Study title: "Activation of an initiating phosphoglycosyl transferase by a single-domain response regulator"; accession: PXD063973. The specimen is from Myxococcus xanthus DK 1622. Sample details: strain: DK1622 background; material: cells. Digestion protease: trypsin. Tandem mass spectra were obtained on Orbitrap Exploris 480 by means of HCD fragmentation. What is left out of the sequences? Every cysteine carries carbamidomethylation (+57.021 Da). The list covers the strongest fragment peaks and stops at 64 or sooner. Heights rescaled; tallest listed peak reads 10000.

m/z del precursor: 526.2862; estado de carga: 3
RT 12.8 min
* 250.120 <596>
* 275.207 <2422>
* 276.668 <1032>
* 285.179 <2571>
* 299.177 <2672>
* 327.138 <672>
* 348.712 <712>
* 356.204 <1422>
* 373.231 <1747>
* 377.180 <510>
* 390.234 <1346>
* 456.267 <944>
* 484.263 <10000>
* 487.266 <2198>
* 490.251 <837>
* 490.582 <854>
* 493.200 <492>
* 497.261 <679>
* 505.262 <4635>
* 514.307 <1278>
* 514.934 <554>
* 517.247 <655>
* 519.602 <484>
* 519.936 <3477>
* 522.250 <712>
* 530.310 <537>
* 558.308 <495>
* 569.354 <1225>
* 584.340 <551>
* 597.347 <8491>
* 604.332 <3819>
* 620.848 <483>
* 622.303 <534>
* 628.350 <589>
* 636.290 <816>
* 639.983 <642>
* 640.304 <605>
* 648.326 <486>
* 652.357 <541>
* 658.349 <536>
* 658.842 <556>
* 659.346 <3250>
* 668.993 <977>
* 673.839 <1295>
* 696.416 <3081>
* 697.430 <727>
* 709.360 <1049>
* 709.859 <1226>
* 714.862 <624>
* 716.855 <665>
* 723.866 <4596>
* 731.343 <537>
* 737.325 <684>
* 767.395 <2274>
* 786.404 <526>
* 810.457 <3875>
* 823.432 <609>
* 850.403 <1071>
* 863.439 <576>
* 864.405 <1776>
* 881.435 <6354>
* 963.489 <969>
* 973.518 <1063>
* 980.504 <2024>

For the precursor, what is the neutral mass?
A neutral mass of 1575.837 Da follows from (m/z − 1.00728) × 3.

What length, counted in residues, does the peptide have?
13 residues.

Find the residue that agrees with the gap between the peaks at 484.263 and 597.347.
Here the gap is 113.084, a match for leucine or isoleucine (L/I) with its residue mass of 113.084.

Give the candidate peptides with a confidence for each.
- RAQQIVNYVN(deam)DKK (confident, 99%)

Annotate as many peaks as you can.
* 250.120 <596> unassigned
* 275.207 <2422> y2
* 276.668 <1032> unassigned
* 285.179 <2571> unassigned
* 299.177 <2672> b5 2+
* 327.138 <672> unassigned
* 348.712 <712> b6 2+
* 356.204 <1422> b3
* 373.231 <1747> unassigned
* 377.180 <510> VNY internal
* 390.234 <1346> y3
* 456.267 <944> a4
* 484.263 <10000> b4
* 487.266 <2198> b8 2+
* 490.251 <837> unassigned
* 490.582 <854> unassigned
* 493.200 <492> unassigned
* 497.261 <679> unassigned
* 505.262 <4635> y4
* 514.307 <1278> unassigned
* 514.934 <554> unassigned
* 517.247 <655> unassigned
* 519.602 <484> unassigned
* 519.936 <3477> unassigned
* 522.250 <712> unassigned
* 530.310 <537> unassigned
* 558.308 <495> unassigned
* 569.354 <1225> a5
* 584.340 <551> unassigned
* 597.347 <8491> b5
* 604.332 <3819> y5
* 620.848 <483> unassigned
* 622.303 <534> unassigned
* 628.350 <589> unassigned
* 636.290 <816> unassigned
* 639.983 <642> unassigned
* 640.304 <605> unassigned
* 648.326 <486> unassigned
* 652.357 <541> unassigned
* 658.349 <536> unassigned
* 658.842 <556> unassigned
* 659.346 <3250> unassigned
* 668.993 <977> unassigned
* 673.839 <1295> unassigned
* 696.416 <3081> b6
* 697.430 <727> unassigned
* 709.360 <1049> unassigned
* 709.859 <1226> unassigned
* 714.862 <624> unassigned
* 716.855 <665> unassigned
* 723.866 <4596> unassigned
* 731.343 <537> unassigned
* 737.325 <684> unassigned
* 767.395 <2274> y6
* 786.404 <526> unassigned
* 810.457 <3875> b7
* 823.432 <609> unassigned
* 850.403 <1071> unassigned
* 863.439 <576> unassigned
* 864.405 <1776> y7-NH3
* 881.435 <6354> y7
* 963.489 <969> unassigned
* 973.518 <1063> b8
* 980.504 <2024> y8

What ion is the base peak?
At m/z 484.263 the ion is b4, which denotes the first 4 residues (RAQQ), charge 1+.

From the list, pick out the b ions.
b3, b4, b5, b6, b7 and b8.

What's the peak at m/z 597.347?
You are looking at b5 at m/z 597.347, which corresponds to the first 5 residues (RAQQI), charge 1+.